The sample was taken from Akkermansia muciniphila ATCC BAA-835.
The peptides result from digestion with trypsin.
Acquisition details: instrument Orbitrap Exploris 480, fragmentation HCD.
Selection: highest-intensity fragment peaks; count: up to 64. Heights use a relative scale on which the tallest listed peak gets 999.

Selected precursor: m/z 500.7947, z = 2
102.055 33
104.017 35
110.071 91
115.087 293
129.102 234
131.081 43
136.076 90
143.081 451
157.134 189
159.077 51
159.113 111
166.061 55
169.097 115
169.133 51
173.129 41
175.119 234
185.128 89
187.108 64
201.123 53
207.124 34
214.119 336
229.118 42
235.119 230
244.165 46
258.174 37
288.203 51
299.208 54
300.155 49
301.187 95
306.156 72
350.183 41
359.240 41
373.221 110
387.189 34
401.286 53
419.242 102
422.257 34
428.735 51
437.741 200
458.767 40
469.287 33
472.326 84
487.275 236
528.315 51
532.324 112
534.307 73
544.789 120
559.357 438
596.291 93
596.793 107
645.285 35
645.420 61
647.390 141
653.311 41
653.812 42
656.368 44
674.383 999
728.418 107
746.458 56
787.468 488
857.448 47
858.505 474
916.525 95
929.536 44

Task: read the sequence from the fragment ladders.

Precursor neutral mass is 999.575 Da (m/z 500.7947, charge state 2+).

y series | from C-terminus | start H2O + H+ (19.018):
y1 175.119: +156.101 = R
y2 288.203: +113.084 = L/I
y3 401.286: +113.083 = L/I
y4 472.326: +71.040 = A
y5 559.357: +87.031 = S
y6 674.383: +115.026 = D
y7 787.468: +113.085 = L/I
y8 858.505: +71.037 = A
y9 929.536: +71.031 = A
Beyond the last y ion, up to the whole peptide (MH+): 71.05 = A

The b series goes from the N-terminus, and its starting value is a proton (1.007):
b2 143.081: +142.074 = a mass that would fit A + A
b3 214.119: +71.038 = A

This spectrum was matched to AAALDSALIR, which has a computed mass of 999.571 Da. The mass differences alone cannot distinguish L from I.

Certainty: firm
Assigned peaks:
115.087: a2
131.081: internal-SA-CO
143.081: b2
157.134: internal-AL-CO
159.077: internal-SA
175.119: y1
185.128: internal-AL
201.123: internal-LD-CO
214.119: b3
229.118: internal-LD
288.203: y2
300.155: internal-ALD
387.189: internal-ALDS
401.286: y3
472.326: y4
559.357: y5
656.368: y6-H2O
674.383: y6
787.468: y7
858.505: y8
929.536: y9
Likely interfering peptide: PHALLLKYPGTNCDVETERALR, 5+, precursor 500.07. Ions: b2 235.119, b3 306.156, y3 359.240, b4 419.242, b5 532.324